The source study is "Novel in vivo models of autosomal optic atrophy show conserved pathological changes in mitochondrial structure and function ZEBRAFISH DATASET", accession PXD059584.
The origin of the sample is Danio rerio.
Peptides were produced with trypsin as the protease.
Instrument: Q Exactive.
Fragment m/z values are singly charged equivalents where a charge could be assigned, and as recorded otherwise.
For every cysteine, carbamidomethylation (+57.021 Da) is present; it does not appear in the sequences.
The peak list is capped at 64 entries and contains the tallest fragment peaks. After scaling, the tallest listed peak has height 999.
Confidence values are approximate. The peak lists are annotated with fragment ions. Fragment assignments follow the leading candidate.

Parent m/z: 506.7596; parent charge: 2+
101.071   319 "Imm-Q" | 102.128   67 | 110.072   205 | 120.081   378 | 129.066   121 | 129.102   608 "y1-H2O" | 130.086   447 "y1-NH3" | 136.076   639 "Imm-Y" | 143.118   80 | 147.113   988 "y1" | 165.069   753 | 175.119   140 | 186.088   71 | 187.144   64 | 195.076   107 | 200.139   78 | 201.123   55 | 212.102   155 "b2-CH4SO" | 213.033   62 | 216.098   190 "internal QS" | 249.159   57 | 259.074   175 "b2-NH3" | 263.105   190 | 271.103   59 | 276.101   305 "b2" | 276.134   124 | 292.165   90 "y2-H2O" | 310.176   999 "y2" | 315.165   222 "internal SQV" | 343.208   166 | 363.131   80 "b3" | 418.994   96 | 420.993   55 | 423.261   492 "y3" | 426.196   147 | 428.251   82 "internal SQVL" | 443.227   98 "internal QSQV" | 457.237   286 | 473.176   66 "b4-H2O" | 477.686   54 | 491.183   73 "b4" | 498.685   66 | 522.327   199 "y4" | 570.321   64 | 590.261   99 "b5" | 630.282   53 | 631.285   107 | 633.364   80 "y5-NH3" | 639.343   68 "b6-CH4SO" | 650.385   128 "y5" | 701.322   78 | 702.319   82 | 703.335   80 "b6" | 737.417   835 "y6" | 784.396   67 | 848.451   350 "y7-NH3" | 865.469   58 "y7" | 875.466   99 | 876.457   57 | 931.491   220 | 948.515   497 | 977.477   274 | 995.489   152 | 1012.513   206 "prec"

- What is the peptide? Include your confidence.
  M[Oxidation]QSQVLYK, probability 99%

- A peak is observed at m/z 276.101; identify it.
  mz=276.101; ion=b2; description=the first 2 residues (MQ), charge 1+